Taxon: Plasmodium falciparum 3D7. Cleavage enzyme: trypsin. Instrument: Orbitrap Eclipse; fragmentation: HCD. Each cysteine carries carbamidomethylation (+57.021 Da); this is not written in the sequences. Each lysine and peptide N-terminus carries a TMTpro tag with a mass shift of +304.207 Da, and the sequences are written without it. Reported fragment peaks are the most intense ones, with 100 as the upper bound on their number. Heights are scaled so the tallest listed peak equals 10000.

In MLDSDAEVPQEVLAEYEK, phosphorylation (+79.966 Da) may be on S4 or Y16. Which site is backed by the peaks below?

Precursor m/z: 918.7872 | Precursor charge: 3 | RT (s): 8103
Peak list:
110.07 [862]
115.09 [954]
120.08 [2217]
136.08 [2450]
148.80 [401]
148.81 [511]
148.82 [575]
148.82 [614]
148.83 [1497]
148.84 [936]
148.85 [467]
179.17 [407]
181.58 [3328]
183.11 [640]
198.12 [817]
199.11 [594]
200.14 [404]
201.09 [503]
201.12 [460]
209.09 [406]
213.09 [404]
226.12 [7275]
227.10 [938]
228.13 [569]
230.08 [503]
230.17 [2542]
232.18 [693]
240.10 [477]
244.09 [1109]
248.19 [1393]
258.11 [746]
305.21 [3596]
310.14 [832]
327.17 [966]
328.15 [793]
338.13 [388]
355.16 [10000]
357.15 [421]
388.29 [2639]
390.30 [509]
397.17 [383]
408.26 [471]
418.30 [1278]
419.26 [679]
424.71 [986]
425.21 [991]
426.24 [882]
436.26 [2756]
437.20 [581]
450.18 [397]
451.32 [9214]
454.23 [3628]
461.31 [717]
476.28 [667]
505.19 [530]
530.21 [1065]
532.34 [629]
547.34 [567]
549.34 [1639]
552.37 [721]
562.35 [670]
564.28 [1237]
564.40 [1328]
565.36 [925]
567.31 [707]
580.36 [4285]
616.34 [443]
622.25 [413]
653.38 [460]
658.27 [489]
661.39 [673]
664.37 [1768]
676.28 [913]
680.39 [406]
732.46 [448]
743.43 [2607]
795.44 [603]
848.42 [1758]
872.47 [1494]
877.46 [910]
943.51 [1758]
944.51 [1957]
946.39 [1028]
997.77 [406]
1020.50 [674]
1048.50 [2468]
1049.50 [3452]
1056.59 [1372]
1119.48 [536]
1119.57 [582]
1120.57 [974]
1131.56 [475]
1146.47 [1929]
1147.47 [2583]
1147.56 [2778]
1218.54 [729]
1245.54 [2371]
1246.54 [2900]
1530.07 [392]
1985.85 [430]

It sits on S4: MLDS(ph)DAEVPQEVLAEYEK. y3 at 743.43, b7 at 1146.47 and b8 at 1245.54 can be explained by S4 but not by Y16.

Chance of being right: 99%
Peak assignments:
immonium Y	136.08
tag ion	305.21
internal-PQE	355.16
a1	408.26
b1	436.26
y1	451.32
internal-EVPQ	454.23
b2	549.34
y2-H2O	562.35
internal-PQEVL	567.31
y2	580.36
b3	664.37
y3	743.43
b5-H3PO4	848.42
y4	872.47
y5	943.51
y5 13C	944.51
b5	946.39
b7-H3PO4	1048.50
y6	1056.59
b7	1146.47
b7 13C	1147.47
b8-H3PO4	1147.56
b8	1245.54
b8 13C	1246.54